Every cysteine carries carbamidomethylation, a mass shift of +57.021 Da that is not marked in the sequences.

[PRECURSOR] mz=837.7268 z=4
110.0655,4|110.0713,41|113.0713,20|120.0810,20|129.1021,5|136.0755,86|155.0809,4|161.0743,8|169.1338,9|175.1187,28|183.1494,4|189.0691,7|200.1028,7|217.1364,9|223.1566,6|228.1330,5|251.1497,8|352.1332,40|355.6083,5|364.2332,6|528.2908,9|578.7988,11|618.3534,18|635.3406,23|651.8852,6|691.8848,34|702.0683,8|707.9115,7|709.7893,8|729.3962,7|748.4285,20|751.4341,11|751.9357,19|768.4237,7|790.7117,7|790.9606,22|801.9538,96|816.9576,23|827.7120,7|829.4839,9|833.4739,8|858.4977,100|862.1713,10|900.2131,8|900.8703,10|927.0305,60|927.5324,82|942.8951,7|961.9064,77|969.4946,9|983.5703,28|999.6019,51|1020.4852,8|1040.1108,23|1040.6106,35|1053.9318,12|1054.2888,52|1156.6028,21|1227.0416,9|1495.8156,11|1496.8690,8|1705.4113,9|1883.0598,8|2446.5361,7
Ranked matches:
1) GMYLGEIVRHILLHLTSLGVLFRGQQIQR, 99%
Modified residues: none | Elemental formula: C152H251N45O38S | Intensity explained: 82% | Backbone bonds with an ion: 16 of 28 | Protein: Hexokinase-3 (HK3, P52790) | Position in protein: 753-781 | Organism: Homo sapiens | Neutral mass: 3346.878 Da
Labelled peaks:
110.07	immonium H
120.08	immonium F
136.08	immonium Y
161.07	a2
175.12	y1
189.07	b2
223.16	internal HI-CO
251.15	internal HI
352.13	b3
364.23	internal HIL
578.80	b10²⁺
618.35	y16³⁺
635.34	b11²⁺
691.88	b12²⁺
702.07	b19³⁺
707.91	y12²⁺
729.40	y6
748.43	b13²⁺
751.43	y13²⁺
751.94	y13²⁺ iso1
790.71	y27⁴⁺
790.96	y27⁴⁺ iso1
801.95	y14²⁺
816.96	b14²⁺
833.47	p-NH3⁴⁺
858.50	y15²⁺
862.17	y22³⁺
927.03	y16²⁺
927.53	y16²⁺ iso1
942.90	y24³⁺
961.91	y25³⁺
983.57	y17²⁺
999.60	y26³⁺
1040.11	y18²⁺
1040.61	y18²⁺ iso1
1053.93	y27³⁺
1156.60	b10
1495.82	b13

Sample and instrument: Derived from Homo sapiens. Fragmentation was done with HCD.